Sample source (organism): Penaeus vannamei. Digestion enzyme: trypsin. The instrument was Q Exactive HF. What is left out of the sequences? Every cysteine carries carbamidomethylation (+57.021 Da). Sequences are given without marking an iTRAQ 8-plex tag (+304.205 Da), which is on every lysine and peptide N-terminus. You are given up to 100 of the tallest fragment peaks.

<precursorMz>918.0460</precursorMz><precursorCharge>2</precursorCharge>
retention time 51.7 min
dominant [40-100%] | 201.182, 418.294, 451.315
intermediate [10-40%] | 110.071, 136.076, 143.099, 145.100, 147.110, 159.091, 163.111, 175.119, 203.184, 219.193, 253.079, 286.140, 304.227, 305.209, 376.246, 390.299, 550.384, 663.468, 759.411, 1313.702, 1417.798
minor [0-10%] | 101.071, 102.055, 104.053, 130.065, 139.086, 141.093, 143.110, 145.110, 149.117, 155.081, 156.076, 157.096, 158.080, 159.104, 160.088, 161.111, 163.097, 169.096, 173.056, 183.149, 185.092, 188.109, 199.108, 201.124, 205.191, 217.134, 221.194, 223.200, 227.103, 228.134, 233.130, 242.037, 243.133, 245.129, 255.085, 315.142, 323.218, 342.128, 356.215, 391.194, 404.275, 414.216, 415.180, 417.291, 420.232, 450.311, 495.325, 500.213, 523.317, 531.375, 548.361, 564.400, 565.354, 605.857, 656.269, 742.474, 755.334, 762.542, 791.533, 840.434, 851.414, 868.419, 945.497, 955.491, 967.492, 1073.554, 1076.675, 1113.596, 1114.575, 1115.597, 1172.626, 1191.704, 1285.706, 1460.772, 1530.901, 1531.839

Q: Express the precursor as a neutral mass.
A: The calculation (m/z − 1.00728) × 2 returns 1834.077 Da.

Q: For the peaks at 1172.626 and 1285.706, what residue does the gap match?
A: For a gap of 113.080, the match is leucine or isoleucine (L/I), with residue mass 113.084.

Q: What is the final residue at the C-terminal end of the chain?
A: That is lysine (K).

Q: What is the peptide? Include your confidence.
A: LPEDWQVLVK
Certainty: 99%

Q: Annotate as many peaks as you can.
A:
451.32: y1 +K
550.38: y2 +V
663.47: y3 +L
762.54: y4 +V
1076.68: y6 +WQ
1191.70: y7 +D
1417.80: y9 +PE
418.29: b1 +L
759.41: b4 +PED
945.50: b5 +W
1073.55: b6 +Q
1172.63: b7 +V
1285.71: b8 +L
390.30: a1
342.13: int. PED
656.27: int. PEDWQ
755.33: int. PEDWQV
101.07: imm Q
102.06: imm E
159.09: imm W
305.21: tag ion

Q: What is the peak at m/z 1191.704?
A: That's y7 at m/z 1191.704, in other words the last 7 residues (DWQVLVK), charge 1+.

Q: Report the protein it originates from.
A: Arp2/3 complex 34 kDa subunit (C7M84_015040, A0A423SRV7), residues 103 to 112.

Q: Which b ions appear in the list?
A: b1, b4, b5, b6, b7 and b8.